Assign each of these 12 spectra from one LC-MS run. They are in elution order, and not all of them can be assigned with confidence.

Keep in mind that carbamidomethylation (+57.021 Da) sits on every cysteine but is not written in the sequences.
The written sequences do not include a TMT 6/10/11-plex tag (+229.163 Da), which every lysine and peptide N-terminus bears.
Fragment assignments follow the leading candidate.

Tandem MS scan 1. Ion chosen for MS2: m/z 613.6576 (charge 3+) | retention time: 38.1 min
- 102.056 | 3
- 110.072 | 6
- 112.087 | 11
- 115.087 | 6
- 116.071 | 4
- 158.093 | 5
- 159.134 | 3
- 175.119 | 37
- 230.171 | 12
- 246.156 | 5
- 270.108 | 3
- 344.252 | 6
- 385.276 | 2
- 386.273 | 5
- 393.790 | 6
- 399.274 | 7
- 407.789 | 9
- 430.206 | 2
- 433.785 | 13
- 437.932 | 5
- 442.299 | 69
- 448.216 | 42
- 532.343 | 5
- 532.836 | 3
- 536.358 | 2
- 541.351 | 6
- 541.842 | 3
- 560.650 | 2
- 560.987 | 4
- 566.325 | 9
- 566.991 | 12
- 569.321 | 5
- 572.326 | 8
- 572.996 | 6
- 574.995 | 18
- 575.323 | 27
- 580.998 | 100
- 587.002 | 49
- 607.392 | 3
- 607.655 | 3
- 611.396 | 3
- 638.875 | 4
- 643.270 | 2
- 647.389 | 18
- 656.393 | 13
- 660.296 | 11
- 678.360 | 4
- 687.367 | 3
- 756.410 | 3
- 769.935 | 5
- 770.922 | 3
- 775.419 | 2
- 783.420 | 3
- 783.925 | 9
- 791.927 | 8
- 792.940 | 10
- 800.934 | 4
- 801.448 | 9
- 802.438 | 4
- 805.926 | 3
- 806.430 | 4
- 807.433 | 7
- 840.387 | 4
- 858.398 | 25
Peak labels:
m/z 175.119: y1 +R
m/z 448.216: y4 +GSE
m/z 660.296: y6 +PD
m/z 858.398: y8 +PT
m/z 386.273: b1 +R
m/z 407.789: b3 2+ +AK
m/z 158.093: y1-NH3
m/z 430.206: y4-H2O
m/z 643.270: y6-NH3
m/z 840.387: y8-H2O
m/z 678.360: y11-H3PO4 2+
m/z 399.274: b3-NH3 2+
m/z 442.299: b4-H3PO4 2+
m/z 541.351: b6-H3PO4 2+
m/z 647.389: b8-H3PO4 2+
m/z 687.367: b8-H2O 2+
m/z 580.998: precursor-H3PO4 3+
m/z 607.655: precursor-H2O 3+
m/z 270.108: PDG internal
m/z 102.056: E immonium
m/z 112.087: R-NH3 immonium
m/z 230.171: tag ion
Rank 1: RAKS[+79.9663]PTPDGSER
Assignment confidence: 99%
Other candidates: none

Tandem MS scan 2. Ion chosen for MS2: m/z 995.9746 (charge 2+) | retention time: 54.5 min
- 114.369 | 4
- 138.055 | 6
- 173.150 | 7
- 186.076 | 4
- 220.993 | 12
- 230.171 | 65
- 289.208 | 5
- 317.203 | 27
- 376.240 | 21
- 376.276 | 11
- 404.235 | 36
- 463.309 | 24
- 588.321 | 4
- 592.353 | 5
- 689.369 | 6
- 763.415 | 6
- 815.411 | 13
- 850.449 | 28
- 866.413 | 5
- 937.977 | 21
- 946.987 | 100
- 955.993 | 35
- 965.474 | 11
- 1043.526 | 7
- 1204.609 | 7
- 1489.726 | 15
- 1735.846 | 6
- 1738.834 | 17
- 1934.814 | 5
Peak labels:
m/z 376.276: y1 +K
m/z 463.309: y2 +S
m/z 592.353: y3 +E
m/z 763.415: y5 +GN
m/z 850.449: y6 +S
m/z 965.474: y7 +D
m/z 317.203: b1 +S
m/z 404.235: b2 +S
m/z 588.321: b4 +PS
m/z 689.369: b5 +T
m/z 1204.609: y10-H3PO4
m/z 1489.726: y13-H3PO4
m/z 815.411: b7-H3PO4
m/z 1043.526: b9-H3PO4
m/z 289.208: a1
m/z 376.240: a2
m/z 946.987: precursor-H3PO4 2+
m/z 230.171: tag ion
Rank 1: SSPSTGS[+79.9663]LDSGNESK
Assignment confidence: 95%
Other candidates: none

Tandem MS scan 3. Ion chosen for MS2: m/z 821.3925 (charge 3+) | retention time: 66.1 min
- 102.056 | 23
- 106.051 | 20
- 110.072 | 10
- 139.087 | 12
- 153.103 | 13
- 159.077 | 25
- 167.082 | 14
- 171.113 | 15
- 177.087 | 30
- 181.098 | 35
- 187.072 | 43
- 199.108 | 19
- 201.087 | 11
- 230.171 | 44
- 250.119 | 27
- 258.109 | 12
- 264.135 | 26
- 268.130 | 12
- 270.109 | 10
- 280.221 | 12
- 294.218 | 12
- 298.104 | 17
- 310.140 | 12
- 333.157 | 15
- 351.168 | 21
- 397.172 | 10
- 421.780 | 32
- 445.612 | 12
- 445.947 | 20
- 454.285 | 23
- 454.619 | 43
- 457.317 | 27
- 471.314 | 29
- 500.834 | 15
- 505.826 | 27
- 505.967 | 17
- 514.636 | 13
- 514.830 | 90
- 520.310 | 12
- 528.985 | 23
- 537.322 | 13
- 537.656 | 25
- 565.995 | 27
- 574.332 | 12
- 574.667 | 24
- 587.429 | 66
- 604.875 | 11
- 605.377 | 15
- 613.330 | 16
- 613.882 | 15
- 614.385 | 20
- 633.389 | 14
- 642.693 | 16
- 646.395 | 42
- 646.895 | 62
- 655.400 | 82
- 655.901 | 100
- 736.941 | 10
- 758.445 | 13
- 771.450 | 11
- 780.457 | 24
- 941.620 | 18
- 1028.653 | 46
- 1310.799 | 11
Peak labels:
m/z 106.051: y1 +S
m/z 177.087: y2 +A
m/z 587.429: b1 +K
m/z 294.218: b1 2+
m/z 421.780: b4 2+ +PAS
m/z 941.620: b5 +V
m/z 471.314: b5 2+
m/z 1028.653: b6 +S
m/z 514.830: b6 2+
m/z 613.882: b8 2+ +PT
m/z 159.077: y2-H2O
m/z 505.826: b6-H2O 2+
m/z 604.875: b8-H2O 2+
m/z 655.400: b9-H3PO4 2+
m/z 258.109: GEA internal
m/z 102.056: E immonium
m/z 230.171: tag ion
m/z 605.377: b8-H2O 2+ isotope
m/z 614.385: b8 2+ isotope
m/z 655.901: b9-H3PO4 2+ isotope
Rank 1: KPASVSPTT[+79.9663]PTS[+79.9663]PTEGEAS
Assignment confidence: 50%
Other candidates: KPASVSPTT[+79.9663]PTSPT[+79.9663]EGEAS - 20%; KPASVSPT[+79.9663]TPTS[+79.9663]PTEGEAS - 5%; KPASVSPTT[+79.9663]PT[+79.9663]SPTEGEAS - 5%

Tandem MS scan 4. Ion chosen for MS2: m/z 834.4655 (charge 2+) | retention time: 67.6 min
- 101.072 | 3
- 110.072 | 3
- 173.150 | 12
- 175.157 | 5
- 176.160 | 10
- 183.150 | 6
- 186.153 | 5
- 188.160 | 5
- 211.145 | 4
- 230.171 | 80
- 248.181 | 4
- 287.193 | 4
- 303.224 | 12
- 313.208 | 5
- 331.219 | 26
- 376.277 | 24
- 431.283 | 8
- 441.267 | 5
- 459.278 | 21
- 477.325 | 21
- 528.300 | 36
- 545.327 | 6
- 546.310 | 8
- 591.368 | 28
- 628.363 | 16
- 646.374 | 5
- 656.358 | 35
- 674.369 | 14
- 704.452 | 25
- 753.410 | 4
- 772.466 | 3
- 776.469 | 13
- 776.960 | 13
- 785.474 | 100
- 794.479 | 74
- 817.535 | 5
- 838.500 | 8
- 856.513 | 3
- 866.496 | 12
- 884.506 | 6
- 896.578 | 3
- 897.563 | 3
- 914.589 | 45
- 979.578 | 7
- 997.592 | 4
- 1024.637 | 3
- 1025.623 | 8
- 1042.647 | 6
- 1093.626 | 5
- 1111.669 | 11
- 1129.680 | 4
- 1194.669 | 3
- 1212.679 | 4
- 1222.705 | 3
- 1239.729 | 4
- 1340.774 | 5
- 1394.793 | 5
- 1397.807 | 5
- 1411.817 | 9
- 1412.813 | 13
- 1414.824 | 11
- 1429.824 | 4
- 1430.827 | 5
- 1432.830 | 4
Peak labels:
m/z 376.277: y1 +K
m/z 477.325: y2 +T
m/z 591.368: y3 +N
m/z 704.452: y4 +L
m/z 817.535: y5 +I
m/z 914.589: y6 +P
m/z 1042.647: y7 +Q
m/z 331.219: b1 +T
m/z 459.278: b2 +Q
m/z 896.578: y6-H2O
m/z 897.563: y6-NH3
m/z 1024.637: y7-H2O
m/z 1025.623: y7-NH3
m/z 1111.669: y8-H3PO4
m/z 1239.729: y9-H3PO4
m/z 441.267: b2-H2O
m/z 528.300: b3-H3PO4
m/z 656.358: b4-H3PO4
m/z 753.410: b5-H3PO4
m/z 866.496: b6-H3PO4
m/z 979.578: b7-H3PO4
m/z 1093.626: b8-H3PO4
m/z 1194.669: b9-H3PO4
m/z 303.224: a1
m/z 431.283: a2
m/z 785.474: precursor-H3PO4 2+
m/z 183.150: PI-CO internal
m/z 211.145: PI internal
m/z 101.072: Q immonium
m/z 230.171: tag ion
Rank 1: TQS[+79.9663]QPILNTK
Assignment confidence: 99%
Other candidates: none

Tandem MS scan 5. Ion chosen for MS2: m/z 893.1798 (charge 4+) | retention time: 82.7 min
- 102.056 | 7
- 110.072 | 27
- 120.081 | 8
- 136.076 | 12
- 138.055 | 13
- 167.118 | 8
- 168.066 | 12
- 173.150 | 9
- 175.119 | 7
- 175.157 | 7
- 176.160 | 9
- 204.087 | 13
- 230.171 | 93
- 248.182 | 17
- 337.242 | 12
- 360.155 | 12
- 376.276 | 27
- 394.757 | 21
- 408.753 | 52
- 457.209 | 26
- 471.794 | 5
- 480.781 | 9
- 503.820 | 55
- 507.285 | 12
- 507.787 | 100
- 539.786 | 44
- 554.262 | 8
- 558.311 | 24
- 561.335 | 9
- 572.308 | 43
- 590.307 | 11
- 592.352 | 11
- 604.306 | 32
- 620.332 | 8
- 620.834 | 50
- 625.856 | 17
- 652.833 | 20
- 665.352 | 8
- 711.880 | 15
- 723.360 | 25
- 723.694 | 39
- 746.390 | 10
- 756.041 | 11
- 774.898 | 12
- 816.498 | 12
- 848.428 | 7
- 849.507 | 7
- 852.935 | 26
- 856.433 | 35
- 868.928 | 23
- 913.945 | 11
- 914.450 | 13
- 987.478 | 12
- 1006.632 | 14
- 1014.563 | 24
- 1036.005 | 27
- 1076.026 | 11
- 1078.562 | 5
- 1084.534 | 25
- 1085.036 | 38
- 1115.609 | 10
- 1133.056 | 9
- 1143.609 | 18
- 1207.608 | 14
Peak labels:
m/z 376.276: y1 +K
m/z 592.352: y3 +SE
m/z 1006.632: y5 +GK
m/z 503.820: y5 2+
m/z 561.335: y6 2+ +D
m/z 625.856: y7 2+ +E
m/z 711.880: y9 2+ +GD
m/z 816.498: b3 +KND
m/z 408.753: b3 2+
m/z 1078.562: b5 +M[+15.9949]D
m/z 539.786: b5 2+
m/z 1207.608: b6 +E
m/z 604.306: b6 2+
m/z 652.833: b7 2+ +P
m/z 746.390: y10-H3PO4 2+
m/z 774.898: y11-H3PO4 2+
m/z 856.433: y12-H3PO4 2+
m/z 913.945: y13-H3PO4 2+
m/z 987.478: y14-H3PO4 2+
m/z 1036.005: y15-H3PO4 2+
m/z 1084.534: y16-H3PO4 2+
m/z 1133.056: y17-H3PO4 2+
m/z 1014.563: b5-CH4SO
m/z 1143.609: b6-CH4SO
m/z 360.155: PFD internal
m/z 457.209: PPFD internal
m/z 554.262: PPPFD internal
m/z 102.056: E immonium
m/z 120.081: F immonium
m/z 136.076: Y immonium
m/z 230.171: tag ion
m/z 914.450: y13-H3PO4 2+ isotope
m/z 1085.036: y16-H3PO4 2+ isotope
Rank 1: KNDM[+15.9949]DEPPPFDYGS[+79.9663]GDEDGKSEK
Assignment confidence: 99%
Other candidates: none

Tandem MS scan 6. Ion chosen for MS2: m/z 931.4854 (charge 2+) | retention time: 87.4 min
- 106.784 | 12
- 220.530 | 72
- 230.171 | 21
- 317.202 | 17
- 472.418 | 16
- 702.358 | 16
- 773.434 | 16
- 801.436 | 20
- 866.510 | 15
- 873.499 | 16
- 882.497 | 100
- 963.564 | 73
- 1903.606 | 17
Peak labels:
m/z 866.510: y8
m/z 963.564: y9 +P
m/z 317.202: b1 +S
m/z 702.358: b6-H3PO4
m/z 801.436: b7-H3PO4
m/z 882.497: precursor-H3PO4 2+
m/z 230.171: tag ion
Rank 1: SASTS[+79.9663]GVPPPSVTPLR
Assignment confidence: 35%
Other candidates: SAS[+79.9663]TSGVPPPSVTPLR - 35%; SAST[+79.9663]SGVPPPSVTPLR - 20%

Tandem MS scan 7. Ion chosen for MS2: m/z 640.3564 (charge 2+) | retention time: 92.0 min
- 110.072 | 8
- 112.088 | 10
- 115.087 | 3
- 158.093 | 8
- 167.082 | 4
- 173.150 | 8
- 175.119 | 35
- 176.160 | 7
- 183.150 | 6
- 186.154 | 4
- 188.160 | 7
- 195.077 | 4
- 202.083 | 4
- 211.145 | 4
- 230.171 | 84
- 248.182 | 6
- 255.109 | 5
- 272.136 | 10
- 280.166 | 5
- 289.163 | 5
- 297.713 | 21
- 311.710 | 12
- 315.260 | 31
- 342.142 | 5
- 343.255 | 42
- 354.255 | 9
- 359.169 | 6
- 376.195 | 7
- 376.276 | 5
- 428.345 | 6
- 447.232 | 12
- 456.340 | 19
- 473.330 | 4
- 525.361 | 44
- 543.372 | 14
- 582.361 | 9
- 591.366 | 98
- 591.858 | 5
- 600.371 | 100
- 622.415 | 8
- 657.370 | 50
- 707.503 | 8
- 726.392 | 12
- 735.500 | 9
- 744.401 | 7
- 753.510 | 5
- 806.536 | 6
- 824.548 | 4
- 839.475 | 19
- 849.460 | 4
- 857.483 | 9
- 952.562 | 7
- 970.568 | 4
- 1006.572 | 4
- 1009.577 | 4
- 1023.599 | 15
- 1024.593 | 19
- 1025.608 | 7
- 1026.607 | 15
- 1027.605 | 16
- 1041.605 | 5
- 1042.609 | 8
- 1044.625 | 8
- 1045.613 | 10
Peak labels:
m/z 175.119: y1 +R
m/z 289.163: y2 +N
m/z 376.195: y3 +S
m/z 447.232: y4 +A
m/z 657.370: y6 +PI
m/z 343.255: b1 +L
m/z 456.340: b2 +L
m/z 158.093: y1-NH3
m/z 272.136: y2-NH3
m/z 359.169: y3-NH3
m/z 726.392: y7-H3PO4
m/z 839.475: y8-H3PO4
m/z 525.361: b3-H3PO4
m/z 622.415: b4-H3PO4
m/z 735.500: b5-H3PO4
m/z 806.536: b6-H3PO4
m/z 315.260: a1
m/z 428.345: a2
m/z 591.366: precursor-H3PO4 2+
m/z 183.150: PI-CO internal
m/z 202.083: SN internal
m/z 211.145: PI internal
m/z 112.088: R-NH3 immonium
m/z 230.171: tag ion
Rank 1: LLS[+79.9663]PIASNR
Assignment confidence: 99%
Other candidates: none

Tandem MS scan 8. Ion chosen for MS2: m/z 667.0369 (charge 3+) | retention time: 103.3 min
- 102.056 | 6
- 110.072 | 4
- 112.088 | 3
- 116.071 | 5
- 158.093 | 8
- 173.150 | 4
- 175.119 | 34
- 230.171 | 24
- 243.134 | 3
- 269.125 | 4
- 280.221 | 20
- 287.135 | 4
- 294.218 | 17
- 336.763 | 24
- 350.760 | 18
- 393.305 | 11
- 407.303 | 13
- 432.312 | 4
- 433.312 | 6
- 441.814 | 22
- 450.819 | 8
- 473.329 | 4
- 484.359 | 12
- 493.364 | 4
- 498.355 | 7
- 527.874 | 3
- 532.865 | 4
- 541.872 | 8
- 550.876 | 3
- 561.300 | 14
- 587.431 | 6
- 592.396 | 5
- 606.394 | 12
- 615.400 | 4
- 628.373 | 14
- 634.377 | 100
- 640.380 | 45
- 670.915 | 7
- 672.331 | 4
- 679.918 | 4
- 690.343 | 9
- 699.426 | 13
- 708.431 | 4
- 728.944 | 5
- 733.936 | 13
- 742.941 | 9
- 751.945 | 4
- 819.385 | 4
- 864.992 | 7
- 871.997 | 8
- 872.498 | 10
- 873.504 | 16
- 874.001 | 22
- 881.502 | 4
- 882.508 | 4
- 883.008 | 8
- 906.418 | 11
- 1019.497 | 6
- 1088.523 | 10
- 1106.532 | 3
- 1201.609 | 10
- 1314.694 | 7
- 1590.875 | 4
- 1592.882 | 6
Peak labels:
m/z 175.119: y1 +R
m/z 561.300: y5
m/z 690.343: y6 +E
m/z 819.385: y7 +E
m/z 906.418: y8 +S
m/z 1019.497: y9 +L
m/z 587.431: b1 +K
m/z 294.218: b1 2+
m/z 350.760: b2 2+ +I
m/z 407.303: b3 2+ +L
m/z 158.093: y1-NH3
m/z 287.135: y2-NH3
m/z 672.331: y6-H2O
m/z 1088.523: y10-H3PO4
m/z 1201.609: y11-H3PO4
m/z 1314.694: y12-H3PO4
m/z 441.814: b4-H3PO4 2+
m/z 498.355: b5-H3PO4 2+
m/z 541.872: b6-H3PO4 2+
m/z 606.394: b7-H3PO4 2+
m/z 670.915: b8-H3PO4 2+
m/z 699.426: b9-H3PO4 2+
m/z 742.941: b10-H3PO4 2+
m/z 634.377: precursor-H3PO4 3+
m/z 243.134: LE internal
m/z 102.056: E immonium
m/z 112.088: R-NH3 immonium
m/z 230.171: tag ion
Rank 1: KILS[+79.9663]LSEEGSLER
Assignment confidence: 99%
Other candidates: none

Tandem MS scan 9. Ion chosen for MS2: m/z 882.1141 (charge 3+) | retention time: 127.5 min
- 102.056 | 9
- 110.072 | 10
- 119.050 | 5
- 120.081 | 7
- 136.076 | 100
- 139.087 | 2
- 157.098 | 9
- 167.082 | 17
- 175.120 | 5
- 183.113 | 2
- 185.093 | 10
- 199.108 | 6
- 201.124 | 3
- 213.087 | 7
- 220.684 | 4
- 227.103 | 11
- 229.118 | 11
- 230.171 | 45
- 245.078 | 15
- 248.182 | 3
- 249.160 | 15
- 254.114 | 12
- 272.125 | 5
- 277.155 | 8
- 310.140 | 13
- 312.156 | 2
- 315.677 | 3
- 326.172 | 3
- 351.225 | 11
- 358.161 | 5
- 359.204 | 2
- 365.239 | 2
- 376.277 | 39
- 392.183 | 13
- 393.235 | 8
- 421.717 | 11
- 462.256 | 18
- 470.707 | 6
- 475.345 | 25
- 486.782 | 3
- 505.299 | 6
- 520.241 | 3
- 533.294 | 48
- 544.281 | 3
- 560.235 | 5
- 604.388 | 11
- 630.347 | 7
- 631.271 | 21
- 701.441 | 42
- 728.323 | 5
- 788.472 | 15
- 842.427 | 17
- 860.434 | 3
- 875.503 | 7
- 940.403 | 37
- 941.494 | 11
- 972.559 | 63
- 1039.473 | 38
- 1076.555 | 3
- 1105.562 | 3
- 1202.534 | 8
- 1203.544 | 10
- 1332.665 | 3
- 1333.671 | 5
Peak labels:
m/z 376.277: y1 +K
m/z 475.345: y2 +V
m/z 604.388: y3 +E
m/z 701.441: y4 +P
m/z 351.225: y4 2+
m/z 788.472: y5 +S
m/z 875.503: y6 +S
m/z 972.559: y7 +P
m/z 486.782: y7 2+
m/z 393.235: b1 +Y
m/z 560.235: b2 +S[+79.9663]
m/z 631.271: b3 +A
m/z 728.323: b4 +P
m/z 940.403: b6 +PD
m/z 1039.473: b7 +V
m/z 1202.534: b8 +Y
m/z 462.256: b2-H3PO4
m/z 533.294: b3-H3PO4
m/z 630.347: b4-H3PO4
m/z 842.427: b6-H3PO4
m/z 941.494: b7-H3PO4
m/z 1332.665: b10-H3PO4
m/z 365.239: a1
m/z 157.098: PS-CO internal
m/z 167.082: PS-H2O internal
m/z 185.093: PS internal
m/z 199.108: PE-CO internal
m/z 201.124: LD-CO internal
m/z 213.087: PD internal
m/z 227.103: PE internal
m/z 229.118: LD internal
m/z 245.078: DE internal
m/z 249.160: YL-CO internal
m/z 254.114: PSS-H2O internal
m/z 272.125: PSS internal
m/z 277.155: YL internal
m/z 310.140: PPD internal
m/z 312.156: PDV internal
m/z 326.172: PEV internal
m/z 358.161: LDE internal
m/z 392.183: YLD internal
m/z 102.056: E immonium
m/z 136.076: Y immonium
m/z 230.171: tag ion
m/z 1203.544: b8 isotope
Rank 1: YS[+79.9663]APPDVYLDEIPSSPEVK
Assignment confidence: 99%
Other candidates: none

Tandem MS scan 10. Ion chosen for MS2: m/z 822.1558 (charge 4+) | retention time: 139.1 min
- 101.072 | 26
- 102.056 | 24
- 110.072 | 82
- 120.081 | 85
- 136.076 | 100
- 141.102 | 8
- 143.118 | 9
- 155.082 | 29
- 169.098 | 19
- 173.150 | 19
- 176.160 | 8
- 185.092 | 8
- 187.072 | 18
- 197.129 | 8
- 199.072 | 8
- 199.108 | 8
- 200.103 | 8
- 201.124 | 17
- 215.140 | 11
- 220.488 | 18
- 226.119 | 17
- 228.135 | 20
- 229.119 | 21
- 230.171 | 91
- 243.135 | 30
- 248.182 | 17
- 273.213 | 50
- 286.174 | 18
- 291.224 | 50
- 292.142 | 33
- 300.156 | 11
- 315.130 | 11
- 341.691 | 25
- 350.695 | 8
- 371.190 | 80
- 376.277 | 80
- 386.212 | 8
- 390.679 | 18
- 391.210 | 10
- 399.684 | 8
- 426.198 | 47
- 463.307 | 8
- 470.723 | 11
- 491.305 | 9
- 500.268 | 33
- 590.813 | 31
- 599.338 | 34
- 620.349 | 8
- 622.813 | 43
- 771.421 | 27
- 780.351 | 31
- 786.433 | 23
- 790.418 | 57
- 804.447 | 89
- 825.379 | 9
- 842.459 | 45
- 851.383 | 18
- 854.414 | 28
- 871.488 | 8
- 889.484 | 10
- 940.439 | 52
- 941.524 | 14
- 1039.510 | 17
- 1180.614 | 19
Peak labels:
m/z 376.277: y1 +K
m/z 491.305: y2 +D
m/z 620.349: y3 +E
m/z 854.414: y5 +SM[+15.9949]
m/z 622.813: y9 2+
m/z 940.439: b7
m/z 1039.510: b8 +V
m/z 790.418: y5-CH4SO
m/z 889.484: y6-CH4SO
m/z 590.813: y9-CH4SO 2+
m/z 500.268: b3-H3PO4
m/z 599.338: b4-H3PO4
m/z 780.351: b5-H2O
m/z 771.421: b6-H3PO4
m/z 851.383: b6-H2O
m/z 842.459: b7-H3PO4
m/z 941.524: b8-H3PO4
m/z 292.142: PGH internal
m/z 300.156: ADL internal
m/z 315.130: QAD internal
m/z 391.210: PGHV internal
m/z 101.072: Q immonium
m/z 102.056: E immonium
m/z 110.072: H immonium
m/z 120.081: F immonium
m/z 230.171: tag ion
Rank 1: SNS[+79.9663]VTAAVQADLELEGFPGHVSM[+15.9949]EDK
Assignment confidence: 70%
Other candidates: S[+79.9663]NSVTAAVQADLELEGFPGHVSM[+15.9949]EDK - 20%

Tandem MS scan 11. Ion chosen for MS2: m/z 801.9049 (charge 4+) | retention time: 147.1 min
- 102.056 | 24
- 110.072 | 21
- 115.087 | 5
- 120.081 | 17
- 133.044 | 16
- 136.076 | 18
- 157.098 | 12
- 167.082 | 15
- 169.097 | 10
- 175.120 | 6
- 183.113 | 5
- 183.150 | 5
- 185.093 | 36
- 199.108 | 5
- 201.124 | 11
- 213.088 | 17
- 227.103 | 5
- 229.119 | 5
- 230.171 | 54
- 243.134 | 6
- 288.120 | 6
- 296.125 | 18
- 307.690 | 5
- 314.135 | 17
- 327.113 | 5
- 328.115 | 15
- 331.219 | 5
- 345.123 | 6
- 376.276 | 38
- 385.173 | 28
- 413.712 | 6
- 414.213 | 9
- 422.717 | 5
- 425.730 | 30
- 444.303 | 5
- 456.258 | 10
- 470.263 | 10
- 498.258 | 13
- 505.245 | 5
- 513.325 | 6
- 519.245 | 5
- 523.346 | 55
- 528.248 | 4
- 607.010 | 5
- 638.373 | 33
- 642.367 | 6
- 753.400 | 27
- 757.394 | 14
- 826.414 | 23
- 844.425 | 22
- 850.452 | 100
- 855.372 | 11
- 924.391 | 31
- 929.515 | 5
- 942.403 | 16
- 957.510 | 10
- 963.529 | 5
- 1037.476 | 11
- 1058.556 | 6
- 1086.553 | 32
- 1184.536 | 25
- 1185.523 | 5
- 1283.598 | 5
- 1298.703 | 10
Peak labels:
m/z 376.276: y1 +K
m/z 523.346: y2 +F
m/z 638.373: y3 +D
m/z 753.400: y4 +D
m/z 850.452: y5 +P
m/z 425.730: y5 2+
m/z 963.529: y6 +I
m/z 331.219: b1 +T
m/z 444.303: b2 +I
m/z 855.372: b5 +S[+79.9663]ED
m/z 942.403: b6 +S
m/z 1184.536: b8 +IE
m/z 1283.598: b9 +V
m/z 513.325: b3-H3PO4
m/z 642.367: b4-H3PO4
m/z 757.394: b5-H3PO4
m/z 844.425: b6-H3PO4
m/z 924.391: b6-H2O
m/z 957.510: b7-H3PO4
m/z 1037.476: b7-H2O
m/z 1086.553: b8-H3PO4
m/z 1298.703: b10-H3PO4
m/z 157.098: PS-CO internal
m/z 167.082: PS-H2O internal
m/z 183.113: SI-H2O internal
m/z 185.093: PS internal
m/z 201.124: SI internal
m/z 213.088: PD internal
m/z 229.119: EV internal
m/z 243.134: IE internal
m/z 288.120: SEA internal
m/z 296.125: PSE-H2O internal
m/z 314.135: PSE internal
m/z 327.113: CPS-H2O internal
m/z 328.115: PDD internal
m/z 345.123: CPS internal
m/z 385.173: PSEA internal
m/z 498.258: PSEAL internal
m/z 102.056: E immonium
m/z 120.081: F immonium
m/z 133.044: C(cam) immonium
m/z 230.171: tag ion
Rank 1: TIS[+79.9663]EDSIEVLSTCPSEALIPDDFK
Assignment confidence: 99%
Other candidates: none

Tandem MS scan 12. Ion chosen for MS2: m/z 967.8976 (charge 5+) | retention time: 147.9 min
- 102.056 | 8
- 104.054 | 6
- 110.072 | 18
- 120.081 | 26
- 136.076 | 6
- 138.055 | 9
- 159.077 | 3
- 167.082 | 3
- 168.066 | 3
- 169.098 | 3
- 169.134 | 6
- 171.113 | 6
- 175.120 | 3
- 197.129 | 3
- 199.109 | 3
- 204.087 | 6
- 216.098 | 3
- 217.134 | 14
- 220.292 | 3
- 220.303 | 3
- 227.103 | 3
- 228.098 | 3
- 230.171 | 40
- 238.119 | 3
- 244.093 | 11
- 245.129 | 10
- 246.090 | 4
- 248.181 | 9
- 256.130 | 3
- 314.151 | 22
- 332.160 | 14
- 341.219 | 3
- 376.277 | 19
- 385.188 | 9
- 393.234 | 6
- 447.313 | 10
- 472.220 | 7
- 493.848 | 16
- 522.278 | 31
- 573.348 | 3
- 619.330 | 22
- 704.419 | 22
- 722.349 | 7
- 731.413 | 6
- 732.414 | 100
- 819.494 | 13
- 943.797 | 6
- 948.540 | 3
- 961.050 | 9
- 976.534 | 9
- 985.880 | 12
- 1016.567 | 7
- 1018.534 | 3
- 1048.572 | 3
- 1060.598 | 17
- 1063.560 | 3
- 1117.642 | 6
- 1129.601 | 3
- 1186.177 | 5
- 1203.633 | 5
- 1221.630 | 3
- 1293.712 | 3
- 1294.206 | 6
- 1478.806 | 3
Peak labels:
m/z 376.277: y1 +K
m/z 493.848: y4 2+ +PKR
m/z 393.234: b1 +Y
m/z 522.278: b2 +E
m/z 619.330: b3 +P
m/z 732.414: b4 +I
m/z 976.534: b6 +PF
m/z 1063.560: b7 +S
m/z 1221.630: b9 +AS
m/z 819.494: y10-H3PO4 2+
m/z 961.050: y13-H3PO4 2+
m/z 1060.598: y15-H3PO4 2+
m/z 1293.712: y19-H3PO4 2+
m/z 1203.633: b9-H2O
m/z 704.419: a4
m/z 948.540: a6
m/z 159.077: SA internal
m/z 171.113: GI internal
m/z 199.109: TP internal
m/z 216.098: NE-CO internal
m/z 217.134: PF-CO internal
m/z 227.103: EP internal
m/z 238.119: PTG-H2O internal
m/z 244.093: NE internal
m/z 245.129: PF internal
m/z 246.090: MN internal
m/z 256.130: PTG internal
m/z 314.151: PFS-H2O internal
m/z 332.160: PFS internal
m/z 102.056: E immonium
m/z 104.054: M immonium
m/z 110.072: H immonium
m/z 120.081: F immonium
m/z 136.076: Y immonium
m/z 230.171: tag ion
m/z 1294.206: y19-H3PO4 2+ isotope
Rank 1: YEPIPFSASMNESTPTGITDHIAQGPEPNLEES[+79.9663]PKRK
Assignment confidence: 90%
Other candidates: none

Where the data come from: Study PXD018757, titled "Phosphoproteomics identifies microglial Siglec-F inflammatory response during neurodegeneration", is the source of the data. The sample was obtained from Mus musculus. The sample: method: TMT labelled, phosphopeptide enrichment, LC-MS/MS. For digestion, trypsin was used. Which fragmentation method? HCD.